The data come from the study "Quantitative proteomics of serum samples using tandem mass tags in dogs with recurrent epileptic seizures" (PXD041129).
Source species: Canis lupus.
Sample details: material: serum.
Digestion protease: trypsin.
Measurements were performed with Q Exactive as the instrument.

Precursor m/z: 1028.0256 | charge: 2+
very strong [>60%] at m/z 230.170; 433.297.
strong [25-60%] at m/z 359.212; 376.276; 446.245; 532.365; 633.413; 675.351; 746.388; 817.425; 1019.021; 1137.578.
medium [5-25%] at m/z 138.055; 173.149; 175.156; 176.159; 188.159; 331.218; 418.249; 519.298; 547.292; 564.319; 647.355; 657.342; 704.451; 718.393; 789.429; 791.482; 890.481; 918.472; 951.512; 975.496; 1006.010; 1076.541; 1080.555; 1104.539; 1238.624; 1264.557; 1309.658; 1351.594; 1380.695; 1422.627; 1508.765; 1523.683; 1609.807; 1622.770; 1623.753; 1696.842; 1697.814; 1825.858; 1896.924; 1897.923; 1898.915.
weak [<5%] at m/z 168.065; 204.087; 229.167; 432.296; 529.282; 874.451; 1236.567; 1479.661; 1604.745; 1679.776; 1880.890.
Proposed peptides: {"[TMT6plex]-ESTQAATGEC[Carbamidomethyl]SATVGK[TMT6plex]": 0.99}
PTMs: a TMT 6/10/11-plex tag on the N-terminus, carbamidomethylation on C10 and a TMT 6/10/11-plex tag on K16; Calculated mass: 2054.0356 Da; Bond coverage: 15 of 15
Fragment matches:
230.17: tag ion
433.30: y_2
675.35: b_4
746.39: b_5
359.21: b_1
817.43: b_6
532.37: y_3
1019.02: precursor-18^2
376.28: y_1
446.25: b_2
633.41: y_4
1137.58: y_9
547.29: b_3
1238.62: y_10
918.47: b_7
1309.66: y_11
1380.70: y_12
951.51: y_7
331.22: a_1
1104.54: b_9
647.36: a_4
791.48: y_6
704.45: y_5
519.30: a_3
1523.68: b_13
975.50: b_8
718.39: a_5
1422.63: b_12
1696.84: y_15
1264.56: b_10
418.25: a_2
1351.59: b_11
657.34: b_4-18
1076.54: a_9
1080.56: y_8
1508.77: y_13
1609.81: y_14
890.48: a_7
789.43: a_6
1604.75: b_14-18
1236.57: a_10
1679.78: b_15
529.28: b_3-18